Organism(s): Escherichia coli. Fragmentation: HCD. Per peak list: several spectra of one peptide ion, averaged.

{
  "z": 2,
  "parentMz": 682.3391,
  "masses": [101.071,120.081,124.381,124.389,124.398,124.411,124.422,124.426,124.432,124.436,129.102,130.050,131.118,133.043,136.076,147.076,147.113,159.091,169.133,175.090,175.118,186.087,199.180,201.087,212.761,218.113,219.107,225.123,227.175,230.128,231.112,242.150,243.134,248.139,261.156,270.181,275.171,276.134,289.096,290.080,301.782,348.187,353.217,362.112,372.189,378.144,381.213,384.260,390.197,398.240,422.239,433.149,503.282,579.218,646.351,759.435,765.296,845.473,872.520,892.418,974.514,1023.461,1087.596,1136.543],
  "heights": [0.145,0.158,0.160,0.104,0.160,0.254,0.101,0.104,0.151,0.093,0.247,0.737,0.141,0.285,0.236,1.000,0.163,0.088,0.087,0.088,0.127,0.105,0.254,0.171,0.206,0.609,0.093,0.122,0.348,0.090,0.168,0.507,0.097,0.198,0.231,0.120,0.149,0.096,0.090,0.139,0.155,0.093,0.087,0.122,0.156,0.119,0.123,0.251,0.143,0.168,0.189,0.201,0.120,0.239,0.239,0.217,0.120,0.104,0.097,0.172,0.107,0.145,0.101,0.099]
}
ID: AMC[+57.0215]EILGGALSGGK
Match confidence: 90%
PTMs: carbamidomethylation on C3
Molecular formula: C56H98N16O19S2
Intensity explained: 14%
Bonds covered: 6 of 13
Stretches of unproven order: A1-E4, G7-L10
Peak labels:
129.102  y1-H2O
133.043  C(cam) immonium
147.113  y1
175.090  a2
261.156  y3
348.187  y4
646.351  y8
759.435  y9
872.520  y10